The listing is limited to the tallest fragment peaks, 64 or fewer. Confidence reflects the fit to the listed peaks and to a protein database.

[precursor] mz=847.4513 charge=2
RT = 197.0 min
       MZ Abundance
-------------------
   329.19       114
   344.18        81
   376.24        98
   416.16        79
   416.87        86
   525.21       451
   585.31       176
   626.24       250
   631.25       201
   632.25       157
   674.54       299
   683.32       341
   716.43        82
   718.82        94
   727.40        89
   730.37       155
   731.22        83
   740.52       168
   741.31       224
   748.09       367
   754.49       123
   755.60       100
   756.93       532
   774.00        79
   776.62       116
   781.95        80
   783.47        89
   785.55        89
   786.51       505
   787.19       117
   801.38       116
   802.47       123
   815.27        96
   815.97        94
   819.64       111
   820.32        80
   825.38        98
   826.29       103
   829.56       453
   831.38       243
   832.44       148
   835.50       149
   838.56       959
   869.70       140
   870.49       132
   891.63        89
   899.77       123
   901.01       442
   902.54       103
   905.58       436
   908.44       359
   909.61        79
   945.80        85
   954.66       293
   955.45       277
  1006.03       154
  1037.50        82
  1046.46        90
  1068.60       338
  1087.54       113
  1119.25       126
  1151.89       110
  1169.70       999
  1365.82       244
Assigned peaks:
329.19: y2
525.21: y4
626.24: y5
740.52: y6
786.51: b5
838.56: precursor-H2O^2+
908.44: y8
909.61: y8 isotope
954.66: b7
1037.50: y9
1068.60: b8
1169.70: b9
1365.82: b11
Possible identities:
- (tmt)-IVSQEPANTPVFY (0.99)
PTMs: a TMT 6/10/11-plex tag on the N-terminus | Chemical formula: C76[13C]4H121N16[15N]O23 | Mass error: -2.7 ppm | Cleavages seen: 6 of 12 | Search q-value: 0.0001 | Organism: Rattus norvegicus | Neutral mass: 1692.888 Da | Order not fixed by the main ion series: I1-Q4, P6-A7, P10-V11, F12-Y13

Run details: The sample was obtained from Rattus norvegicus. Digestion of the proteins employed trypsin. Measured on Orbitrap Fusion Lumos (CID). The fragment scans are low resolution (about ±0.5 m/z).